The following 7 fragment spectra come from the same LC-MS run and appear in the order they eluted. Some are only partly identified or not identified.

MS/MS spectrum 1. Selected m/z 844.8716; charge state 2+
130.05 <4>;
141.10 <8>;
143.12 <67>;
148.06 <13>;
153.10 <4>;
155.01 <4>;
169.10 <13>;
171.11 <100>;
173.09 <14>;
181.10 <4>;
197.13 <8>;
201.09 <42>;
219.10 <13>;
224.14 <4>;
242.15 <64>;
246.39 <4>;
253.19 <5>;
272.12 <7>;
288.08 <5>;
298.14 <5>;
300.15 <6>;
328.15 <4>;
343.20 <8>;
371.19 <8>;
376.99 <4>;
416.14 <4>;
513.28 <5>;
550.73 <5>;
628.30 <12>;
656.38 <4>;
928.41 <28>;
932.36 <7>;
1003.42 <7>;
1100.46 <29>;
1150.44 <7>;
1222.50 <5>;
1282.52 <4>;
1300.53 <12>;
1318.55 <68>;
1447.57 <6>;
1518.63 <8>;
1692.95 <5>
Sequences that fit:
1) AVAEPASTRDGAGDGDAE, fairly high, 90%
Identified fragments:
130.05 <4> [y1-H2O];
141.10 <8> [int PA-CO];
143.12 <67> [a2];
148.06 <13> [y1];
153.10 <4> [b2-H2O];
155.01 <4> [unassigned];
169.10 <13> [int PA];
171.11 <100> [b2];
173.09 <14> [unassigned];
181.10 <4> [unassigned];
197.13 <8> [unassigned];
201.09 <42> [y2-H2O];
219.10 <13> [y2];
224.14 <4> [b3-H2O];
242.15 <64> [b3];
246.39 <4> [unassigned];
253.19 <5> [unassigned];
272.12 <7> [unassigned];
288.08 <5> [int DGD];
298.14 <5> [unassigned];
300.15 <6> [int VAE];
328.15 <4> [unassigned];
343.20 <8> [a4];
371.19 <8> [b4];
376.99 <4> [unassigned];
416.14 <4> [unassigned];
513.28 <5> [int PASTR];
550.73 <5> [unassigned];
628.30 <12> [int PASTRD];
656.38 <4> [unassigned];
928.41 <28> [unassigned];
932.36 <7> [unassigned];
1003.42 <7> [unassigned];
1100.46 <29> [unassigned];
1150.44 <7> [unassigned];
1222.50 <5> [unassigned];
1282.52 <4> [unassigned];
1300.53 <12> [y14-H2O];
1318.55 <68> [y14];
1447.57 <6> [unassigned];
1518.63 <8> [y16];
1692.95 <5> [unassigned]

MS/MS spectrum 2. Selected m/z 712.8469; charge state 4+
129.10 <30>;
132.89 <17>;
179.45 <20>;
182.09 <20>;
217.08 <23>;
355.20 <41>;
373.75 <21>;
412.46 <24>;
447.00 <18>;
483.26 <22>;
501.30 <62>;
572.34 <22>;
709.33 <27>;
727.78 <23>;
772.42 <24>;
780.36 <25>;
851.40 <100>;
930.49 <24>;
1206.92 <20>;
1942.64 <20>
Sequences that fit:
1) [Gln->pyro-Glu]-QGSRPAEAAPKQEQEAEQASEAAPEKK, fairly high, 90%
Identified fragments:
129.10 <30> [y1-H2O];
132.89 <17> [unassigned];
179.45 <20> [unassigned];
182.09 <20> [unassigned];
217.08 <23> [int SE];
355.20 <41> [int PEK];
373.75 <21> [unassigned];
412.46 <24> [unassigned];
447.00 <18> [unassigned];
483.26 <22> [unassigned];
501.30 <62> [y4];
572.34 <22> [y5];
709.33 <27> [b7];
727.78 <23> [unassigned];
772.42 <24> [y7];
780.36 <25> [b8];
851.40 <100> [b9];
930.49 <24> [y9];
1206.92 <20> [unassigned];
1942.64 <20> [unassigned]

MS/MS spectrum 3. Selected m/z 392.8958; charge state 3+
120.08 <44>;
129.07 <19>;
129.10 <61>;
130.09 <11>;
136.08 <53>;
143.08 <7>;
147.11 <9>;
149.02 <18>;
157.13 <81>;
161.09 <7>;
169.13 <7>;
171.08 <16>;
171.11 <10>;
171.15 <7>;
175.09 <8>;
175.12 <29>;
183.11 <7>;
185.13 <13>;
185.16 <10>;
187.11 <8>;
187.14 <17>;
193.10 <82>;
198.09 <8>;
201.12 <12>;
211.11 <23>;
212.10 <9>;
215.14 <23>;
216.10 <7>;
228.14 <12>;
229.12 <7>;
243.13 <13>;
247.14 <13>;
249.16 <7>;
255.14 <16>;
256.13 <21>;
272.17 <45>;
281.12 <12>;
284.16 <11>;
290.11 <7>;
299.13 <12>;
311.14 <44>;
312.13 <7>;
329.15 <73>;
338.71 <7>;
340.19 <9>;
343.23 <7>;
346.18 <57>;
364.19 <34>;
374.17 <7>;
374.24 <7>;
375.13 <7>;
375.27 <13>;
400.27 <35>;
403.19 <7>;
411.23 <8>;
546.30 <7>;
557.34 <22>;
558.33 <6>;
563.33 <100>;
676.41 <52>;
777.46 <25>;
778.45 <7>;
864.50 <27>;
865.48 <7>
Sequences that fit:
1) ALGASTLYKPR, high, 99%
Identified fragments:
120.08 <44> [unassigned];
129.07 <19> [unassigned];
129.10 <61> [unassigned];
130.09 <11> [unassigned];
136.08 <53> [imm(Y)];
143.08 <7> [unassigned];
147.11 <9> [unassigned];
149.02 <18> [unassigned];
157.13 <81> [a2];
161.09 <7> [unassigned];
169.13 <7> [unassigned];
171.08 <16> [unassigned];
171.11 <10> [unassigned];
171.15 <7> [unassigned];
175.09 <8> [unassigned];
175.12 <29> [y1];
183.11 <7> [unassigned];
185.13 <13> [b2];
185.16 <10> [unassigned];
187.11 <8> [unassigned];
187.14 <17> [unassigned];
193.10 <82> [unassigned];
198.09 <8> [int GAS-H2O];
201.12 <12> [unassigned];
211.11 <23> [unassigned];
212.10 <9> [unassigned];
215.14 <23> [unassigned];
216.10 <7> [int GAS];
228.14 <12> [unassigned];
229.12 <7> [unassigned];
243.13 <13> [unassigned];
247.14 <13> [unassigned];
249.16 <7> [unassigned];
255.14 <16> [y2-NH3];
256.13 <21> [unassigned];
272.17 <45> [y2];
281.12 <12> [unassigned];
284.16 <11> [unassigned];
290.11 <7> [unassigned];
299.13 <12> [unassigned];
311.14 <44> [unassigned];
312.13 <7> [unassigned];
329.15 <73> [unassigned];
338.71 <7> [y5 2+];
340.19 <9> [unassigned];
343.23 <7> [unassigned];
346.18 <57> [unassigned];
364.19 <34> [unassigned];
374.17 <7> [unassigned];
374.24 <7> [unassigned];
375.13 <7> [unassigned];
375.27 <13> [unassigned];
400.27 <35> [y3];
403.19 <7> [unassigned];
411.23 <8> [unassigned];
546.30 <7> [y4-NH3];
557.34 <22> [unassigned];
558.33 <6> [unassigned];
563.33 <100> [y4];
676.41 <52> [y5];
777.46 <25> [y6];
778.45 <7> [unassigned];
864.50 <27> [y7];
865.48 <7> [unassigned]

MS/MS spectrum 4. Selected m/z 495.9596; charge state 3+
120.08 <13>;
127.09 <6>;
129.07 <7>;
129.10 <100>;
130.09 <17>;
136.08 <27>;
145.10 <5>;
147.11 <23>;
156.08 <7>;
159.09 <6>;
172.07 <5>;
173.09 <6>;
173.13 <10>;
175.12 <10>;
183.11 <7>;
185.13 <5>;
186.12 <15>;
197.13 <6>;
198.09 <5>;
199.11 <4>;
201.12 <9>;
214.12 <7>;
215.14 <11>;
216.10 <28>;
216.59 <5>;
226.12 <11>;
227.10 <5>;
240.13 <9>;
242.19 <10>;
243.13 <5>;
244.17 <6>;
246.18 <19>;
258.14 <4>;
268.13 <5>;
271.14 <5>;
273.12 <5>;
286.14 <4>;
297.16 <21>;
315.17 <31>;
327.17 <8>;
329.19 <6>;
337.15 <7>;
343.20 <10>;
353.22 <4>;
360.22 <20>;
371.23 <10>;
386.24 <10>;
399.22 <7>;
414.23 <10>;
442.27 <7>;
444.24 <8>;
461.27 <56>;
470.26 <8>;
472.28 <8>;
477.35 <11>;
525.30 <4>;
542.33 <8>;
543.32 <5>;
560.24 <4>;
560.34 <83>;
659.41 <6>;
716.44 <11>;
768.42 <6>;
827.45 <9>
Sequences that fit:
1) IKELATNGVVTNVK, high, 99%
Identified fragments:
120.08 <13> [unassigned];
127.09 <6> [unassigned];
129.07 <7> [unassigned];
129.10 <100> [y1-H2O];
130.09 <17> [y1-NH3];
136.08 <27> [unassigned];
145.10 <5> [unassigned];
147.11 <23> [y1];
156.08 <7> [unassigned];
159.09 <6> [unassigned];
172.07 <5> [unassigned];
173.09 <6> [unassigned];
173.13 <10> [unassigned];
175.12 <10> [unassigned];
183.11 <7> [unassigned];
185.13 <5> [unassigned];
186.12 <15> [unassigned];
197.13 <6> [unassigned];
198.09 <5> [unassigned];
199.11 <4> [unassigned];
201.12 <9> [unassigned];
214.12 <7> [unassigned];
215.14 <11> [unassigned];
216.10 <28> [unassigned];
216.59 <5> [unassigned];
226.12 <11> [unassigned];
227.10 <5> [unassigned];
240.13 <9> [unassigned];
242.19 <10> [b2];
243.13 <5> [unassigned];
244.17 <6> [unassigned];
246.18 <19> [y2];
258.14 <4> [unassigned];
268.13 <5> [unassigned];
271.14 <5> [int NGV];
273.12 <5> [int TNG];
286.14 <4> [unassigned];
297.16 <21> [int VTN-H2O];
315.17 <31> [int VTN];
327.17 <8> [unassigned];
329.19 <6> [unassigned];
337.15 <7> [unassigned];
343.20 <10> [y3-NH3];
353.22 <4> [b3-H2O];
360.22 <20> [y3];
371.23 <10> [b3];
386.24 <10> [unassigned];
399.22 <7> [unassigned];
414.23 <10> [b8 2+];
442.27 <7> [int KELA];
444.24 <8> [y4-NH3];
461.27 <56> [y4];
470.26 <8> [unassigned];
472.28 <8> [unassigned];
477.35 <11> [unassigned];
525.30 <4> [unassigned];
542.33 <8> [y5-H2O];
543.32 <5> [y5-NH3];
560.24 <4> [unassigned];
560.34 <83> [y5];
659.41 <6> [y6];
716.44 <11> [y7];
768.42 <6> [unassigned];
827.45 <9> [unassigned]

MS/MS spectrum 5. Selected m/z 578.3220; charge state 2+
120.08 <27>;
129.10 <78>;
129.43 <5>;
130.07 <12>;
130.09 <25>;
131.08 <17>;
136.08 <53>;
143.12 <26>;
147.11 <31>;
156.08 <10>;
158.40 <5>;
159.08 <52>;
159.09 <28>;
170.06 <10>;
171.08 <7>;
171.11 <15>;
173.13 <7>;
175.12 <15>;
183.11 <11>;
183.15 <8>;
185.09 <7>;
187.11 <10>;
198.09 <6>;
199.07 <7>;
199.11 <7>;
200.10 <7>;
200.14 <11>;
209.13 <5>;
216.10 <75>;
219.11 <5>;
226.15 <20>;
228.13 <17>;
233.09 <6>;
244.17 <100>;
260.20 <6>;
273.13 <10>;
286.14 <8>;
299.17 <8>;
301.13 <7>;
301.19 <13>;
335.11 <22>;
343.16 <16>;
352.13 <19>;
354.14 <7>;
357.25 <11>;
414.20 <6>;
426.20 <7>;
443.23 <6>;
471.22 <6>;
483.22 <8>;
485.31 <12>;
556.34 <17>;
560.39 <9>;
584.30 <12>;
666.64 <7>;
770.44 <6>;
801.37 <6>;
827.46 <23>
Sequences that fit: not identified

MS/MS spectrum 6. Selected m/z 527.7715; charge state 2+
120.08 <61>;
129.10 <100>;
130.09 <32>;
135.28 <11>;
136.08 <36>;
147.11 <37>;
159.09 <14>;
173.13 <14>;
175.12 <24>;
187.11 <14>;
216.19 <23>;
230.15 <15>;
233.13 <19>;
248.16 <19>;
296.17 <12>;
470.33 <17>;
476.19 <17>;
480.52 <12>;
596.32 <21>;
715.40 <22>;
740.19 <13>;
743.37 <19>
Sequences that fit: no confident match

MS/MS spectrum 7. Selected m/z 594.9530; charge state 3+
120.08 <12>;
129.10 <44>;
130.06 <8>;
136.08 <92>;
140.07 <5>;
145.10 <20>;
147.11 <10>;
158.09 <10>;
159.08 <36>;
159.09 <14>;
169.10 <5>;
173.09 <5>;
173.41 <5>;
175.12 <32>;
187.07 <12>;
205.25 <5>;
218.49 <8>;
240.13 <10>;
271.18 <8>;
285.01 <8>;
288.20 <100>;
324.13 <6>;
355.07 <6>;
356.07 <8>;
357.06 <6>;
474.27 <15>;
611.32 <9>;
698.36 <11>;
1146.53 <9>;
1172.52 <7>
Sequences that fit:
1) DAYSVRETYSHADIR, fairly high, 90%
Identified fragments:
120.08 <12> [unassigned];
129.10 <44> [unassigned];
130.06 <8> [unassigned];
136.08 <92> [imm(Y)];
140.07 <5> [unassigned];
145.10 <20> [unassigned];
147.11 <10> [unassigned];
158.09 <10> [y1-NH3];
159.08 <36> [a2];
159.09 <14> [unassigned];
169.10 <5> [unassigned];
173.09 <5> [unassigned];
173.41 <5> [unassigned];
175.12 <32> [y1];
187.07 <12> [b2];
205.25 <5> [unassigned];
218.49 <8> [unassigned];
240.13 <10> [unassigned];
271.18 <8> [y2-NH3];
285.01 <8> [unassigned];
288.20 <100> [y2];
324.13 <6> [int HAD];
355.07 <6> [unassigned];
356.07 <8> [unassigned];
357.06 <6> [unassigned];
474.27 <15> [y4];
611.32 <9> [y5];
698.36 <11> [y6];
1146.53 <9> [unassigned];
1172.52 <7> [b10]

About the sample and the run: Experimental condition: material: conidial surface peptides (trypsin shaving); medium: potato dextrose agar. Digestion was done with trypsin. Instrument: Q Exactive HF.